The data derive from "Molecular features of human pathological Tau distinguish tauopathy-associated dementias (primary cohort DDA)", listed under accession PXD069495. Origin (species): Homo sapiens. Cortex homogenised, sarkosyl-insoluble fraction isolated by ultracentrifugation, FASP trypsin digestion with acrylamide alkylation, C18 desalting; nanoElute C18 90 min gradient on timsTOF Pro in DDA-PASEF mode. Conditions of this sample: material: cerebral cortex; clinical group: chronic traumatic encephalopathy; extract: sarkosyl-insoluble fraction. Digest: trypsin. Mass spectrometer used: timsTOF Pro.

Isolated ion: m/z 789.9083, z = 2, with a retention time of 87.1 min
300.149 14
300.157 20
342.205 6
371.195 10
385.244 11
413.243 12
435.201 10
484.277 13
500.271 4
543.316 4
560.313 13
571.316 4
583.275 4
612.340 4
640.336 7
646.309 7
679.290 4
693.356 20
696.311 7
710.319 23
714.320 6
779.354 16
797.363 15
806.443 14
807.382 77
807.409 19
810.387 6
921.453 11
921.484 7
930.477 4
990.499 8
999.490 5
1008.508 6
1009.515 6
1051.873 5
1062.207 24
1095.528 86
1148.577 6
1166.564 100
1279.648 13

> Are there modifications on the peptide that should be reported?
None to report.

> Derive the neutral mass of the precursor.
Mass (neutral) 1577.802 Da, computed as (m/z − 1.00728) × 2.

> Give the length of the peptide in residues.
14 amino acid residues.

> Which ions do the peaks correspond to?
1166.56 [y10], 1095.53 [y9], 300.16 [b3], 693.36 [y5], 806.44 [y6], 484.28 [b5], 1279.65 [y11], 413.24 [b4], 385.24 [a4], 921.45 [y7], 990.50 [y8-18], 640.34 [y11(2+)], 342.21 [internal DII], 1148.58 [y10-18], 1009.52 [y8 iso1], 1008.51 [y8], 543.32 [a6], 571.32 [b6]

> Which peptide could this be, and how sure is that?
ADIIASSDIEEFLR
Posterior probability: 99%

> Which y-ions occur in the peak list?
y5, y6, y7, y8, y9, y10 and y11.

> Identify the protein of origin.
Tyrosine-protein kinase receptor TYRO3 (TYRO3, Q06418), residues 554 to 567.

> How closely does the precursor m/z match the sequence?
By calculation the m/z is 789.9041, which means an error of +5.3 ppm.

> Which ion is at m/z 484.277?
m/z: 484.277 | Ion: b5 | Description: the first 5 residues (ADIIA), charge 1+